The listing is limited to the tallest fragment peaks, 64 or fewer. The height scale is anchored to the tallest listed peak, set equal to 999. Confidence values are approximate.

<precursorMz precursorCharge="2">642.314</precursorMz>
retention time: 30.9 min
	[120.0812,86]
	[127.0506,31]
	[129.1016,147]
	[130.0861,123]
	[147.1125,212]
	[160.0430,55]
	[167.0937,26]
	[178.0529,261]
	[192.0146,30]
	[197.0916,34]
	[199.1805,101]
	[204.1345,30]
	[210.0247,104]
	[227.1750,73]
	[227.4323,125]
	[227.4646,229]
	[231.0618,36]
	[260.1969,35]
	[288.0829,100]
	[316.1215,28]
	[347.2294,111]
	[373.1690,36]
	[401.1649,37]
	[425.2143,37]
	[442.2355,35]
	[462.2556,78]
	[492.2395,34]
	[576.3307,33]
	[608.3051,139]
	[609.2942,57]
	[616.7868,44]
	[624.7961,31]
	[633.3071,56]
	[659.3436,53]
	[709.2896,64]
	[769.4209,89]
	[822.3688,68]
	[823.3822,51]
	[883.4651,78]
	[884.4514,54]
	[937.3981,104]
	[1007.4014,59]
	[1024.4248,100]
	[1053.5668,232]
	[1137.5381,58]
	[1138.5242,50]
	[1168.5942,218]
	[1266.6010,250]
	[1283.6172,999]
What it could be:
  NDDLNHLDSLK	99%
PTMs: none; Monoisotopic mass: 1282.6153 Da; Bonds covered: 5 of 10; Protein: Beta-globin (Hbbt1, A8DUL0); Residues: 73-83; Protein's organism: Mus musculus; Neutral mass: 1282.613 Da
Peaks accounted for:
129.1016,y1-H2O
130.0861,y1-NH3
147.1125,y1
260.1969,y2
347.2294,y3
462.2556,y4
633.3071,parent-H2O 2+
709.2896,b6
822.3688,b7
937.3981,b8
1007.4014,b9-NH3
1024.4248,b9
1283.6172,parent

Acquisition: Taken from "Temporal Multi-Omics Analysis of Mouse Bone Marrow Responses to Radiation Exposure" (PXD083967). Sample from Mus musculus. Recorded for this sample: strain: C57BL/6; material: bone marrow; method: proteomics LC-MS/MS, Orbitrap Exploris 240. Proteins were proteolysed with trypsin.